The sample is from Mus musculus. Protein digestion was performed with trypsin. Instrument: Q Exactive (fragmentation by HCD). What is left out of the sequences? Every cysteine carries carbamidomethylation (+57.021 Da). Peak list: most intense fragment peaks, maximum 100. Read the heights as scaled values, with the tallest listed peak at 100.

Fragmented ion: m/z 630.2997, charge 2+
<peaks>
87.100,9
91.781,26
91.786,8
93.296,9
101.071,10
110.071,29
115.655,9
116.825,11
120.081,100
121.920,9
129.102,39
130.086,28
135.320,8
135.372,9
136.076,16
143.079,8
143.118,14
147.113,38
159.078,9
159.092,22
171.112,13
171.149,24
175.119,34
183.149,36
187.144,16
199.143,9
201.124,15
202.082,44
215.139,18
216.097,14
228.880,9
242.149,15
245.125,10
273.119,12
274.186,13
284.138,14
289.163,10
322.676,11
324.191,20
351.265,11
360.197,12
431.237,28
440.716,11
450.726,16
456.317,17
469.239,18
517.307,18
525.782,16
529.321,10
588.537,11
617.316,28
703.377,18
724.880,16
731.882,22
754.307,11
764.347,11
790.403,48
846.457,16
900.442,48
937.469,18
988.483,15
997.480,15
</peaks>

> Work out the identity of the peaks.
175.119 is y1 +R, 289.163 is y3 +GG, 360.197 is y4 +A, 431.237 is y5 +A, 617.316 is y6 +W, 900.442 is y8 +PW, 450.726 is y8 2+, 202.082 is b3 +SGG, 273.119 is b4 +A, 245.125 is a4, 216.097 is int. GAS, 159.092 is imm(W)

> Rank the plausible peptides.
SGGASPWWAAGGR (99%)

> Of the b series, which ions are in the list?
b3 and b4.

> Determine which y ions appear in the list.
y1, y3, y4, y5, y6 and y8.